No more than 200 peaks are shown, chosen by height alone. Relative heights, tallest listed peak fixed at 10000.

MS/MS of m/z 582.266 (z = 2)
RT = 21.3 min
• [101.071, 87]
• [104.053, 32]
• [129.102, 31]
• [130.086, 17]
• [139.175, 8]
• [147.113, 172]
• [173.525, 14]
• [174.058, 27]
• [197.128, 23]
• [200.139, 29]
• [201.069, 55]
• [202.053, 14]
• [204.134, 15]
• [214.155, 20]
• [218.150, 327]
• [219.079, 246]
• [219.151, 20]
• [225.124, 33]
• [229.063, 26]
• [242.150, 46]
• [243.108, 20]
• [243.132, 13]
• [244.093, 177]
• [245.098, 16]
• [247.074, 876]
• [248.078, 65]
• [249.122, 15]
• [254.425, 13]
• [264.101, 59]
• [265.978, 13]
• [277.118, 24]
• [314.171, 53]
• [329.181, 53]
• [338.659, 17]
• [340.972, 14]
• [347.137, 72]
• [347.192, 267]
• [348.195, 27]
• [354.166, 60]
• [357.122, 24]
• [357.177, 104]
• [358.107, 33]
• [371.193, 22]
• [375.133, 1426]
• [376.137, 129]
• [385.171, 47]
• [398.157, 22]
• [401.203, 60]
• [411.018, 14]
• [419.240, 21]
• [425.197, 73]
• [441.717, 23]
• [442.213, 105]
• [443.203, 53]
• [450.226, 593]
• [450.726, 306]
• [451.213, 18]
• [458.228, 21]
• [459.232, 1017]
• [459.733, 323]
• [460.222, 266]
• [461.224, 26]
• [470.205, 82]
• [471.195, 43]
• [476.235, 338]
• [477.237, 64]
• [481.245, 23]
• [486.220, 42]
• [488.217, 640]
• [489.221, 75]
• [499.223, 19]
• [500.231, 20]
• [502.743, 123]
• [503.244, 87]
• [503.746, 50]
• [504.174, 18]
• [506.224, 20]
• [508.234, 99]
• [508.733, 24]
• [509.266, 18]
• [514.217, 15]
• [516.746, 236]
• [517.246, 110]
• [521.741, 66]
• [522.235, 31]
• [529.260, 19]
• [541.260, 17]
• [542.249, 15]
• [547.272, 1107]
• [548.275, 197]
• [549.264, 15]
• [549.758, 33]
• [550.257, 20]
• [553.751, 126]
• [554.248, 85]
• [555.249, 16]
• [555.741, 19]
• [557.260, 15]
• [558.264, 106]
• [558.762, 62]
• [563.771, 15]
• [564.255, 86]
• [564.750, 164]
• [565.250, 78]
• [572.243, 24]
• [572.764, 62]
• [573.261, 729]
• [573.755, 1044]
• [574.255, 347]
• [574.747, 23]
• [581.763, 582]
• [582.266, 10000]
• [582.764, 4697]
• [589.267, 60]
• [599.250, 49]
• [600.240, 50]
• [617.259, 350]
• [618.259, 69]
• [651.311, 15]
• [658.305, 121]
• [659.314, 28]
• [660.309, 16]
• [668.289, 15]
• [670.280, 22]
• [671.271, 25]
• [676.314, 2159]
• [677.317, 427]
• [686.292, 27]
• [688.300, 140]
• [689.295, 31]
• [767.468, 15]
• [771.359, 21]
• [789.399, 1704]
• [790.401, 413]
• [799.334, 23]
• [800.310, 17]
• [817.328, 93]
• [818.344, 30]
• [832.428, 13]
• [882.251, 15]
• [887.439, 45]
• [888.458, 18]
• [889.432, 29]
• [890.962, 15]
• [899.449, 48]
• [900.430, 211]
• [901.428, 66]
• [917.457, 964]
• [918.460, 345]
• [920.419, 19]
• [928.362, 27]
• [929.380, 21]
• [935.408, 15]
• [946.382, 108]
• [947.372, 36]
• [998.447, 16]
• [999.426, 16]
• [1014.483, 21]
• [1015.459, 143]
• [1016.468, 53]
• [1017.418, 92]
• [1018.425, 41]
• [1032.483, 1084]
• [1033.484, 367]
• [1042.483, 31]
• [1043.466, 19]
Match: MDQLEAEEAK (99%)
Bonds covered: 9 of 9; Measured neutral mass: 1162.517 Da; Residues whose order the peaks leave open: none
Fragment ions: parent 2+ = 582.266; parent 2+ M+1 = 582.764; y6 = 676.314; y7 = 789.399; b3 = 375.133; y5 = 547.272; y9 = 1032.483; parent-NH3 2+ = 573.755; y8 2+ = 459.232; y8 = 917.457; b2 = 247.074; parent-H2O 2+ = 573.261; b4 = 488.217; y8-H2O 2+ = 450.226; y6 M+1 = 677.317; y7 M+1 = 790.401; y9 M+1 = 1033.484; b5 = 617.259; parent-NH3 2+ M+1 = 574.255; y8 M+1 = 918.460; y4 = 476.235; y2 = 218.150; y8 2+ M+1 = 459.733; y8-H2O 2+ M+1 = 450.726; y3 = 347.192; a4 = 460.222; a2 = 219.079; y9 2+ = 516.746; y8-NH3 = 900.430; y5 M+1 = 548.275; internal DQ = 244.093; y1 = 147.113; y9-NH3 = 1015.459; b6 = 688.300; b3 M+1 = 376.137; y6-H2O = 658.305; y9 2+ M+1 = 517.246; b8 = 946.382; internal DQL = 357.177; y9-NH3 2+ = 508.234; b9 = 1017.418; Imm-Q = 101.071; b4-H2O = 470.205; b4 M+1 = 489.221; a3 = 347.137; b5 M+1 = 618.259; y8-NH3 M+1 = 901.428; b2 M+1 = 248.078; y4 M+1 = 477.237; a5 = 589.267; internal LEA = 314.171; y3-H2O = 329.181; y9-NH3 M+1 = 1016.468; b5-H2O = 599.250; y8-H2O = 899.449; internal QL = 242.150; b4-NH3 = 471.195; internal DQLE = 486.220; b9 M+1 = 1018.425; internal LE-H2O = 225.124; b3-NH3 = 358.107; Imm-M = 104.053; y1-H2O = 129.102; y2-H2O = 200.139; y6-H2O M+1 = 659.314; b8-H2O = 928.362; y3 M+1 = 348.195; a4 M+1 = 461.224; b2-H2O = 229.063; b6-NH3 = 671.271; b3-H2O = 357.122; y9-NH3 2+ M+1 = 508.733; b7-H2O = 799.334; b6-H2O = 670.280; internal QLE = 371.193; y4-H2O = 458.228; y2 M+1 = 219.151; internal QL-CO = 214.155; y5-H2O = 529.260; y6 2+ = 338.659; b7-NH3 = 800.310; y1-NH3 = 130.086; internal DQ M+1 = 245.098; internal LE = 243.132

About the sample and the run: The spectra were recorded with HCD fragmentation. Source: synthetic peptides.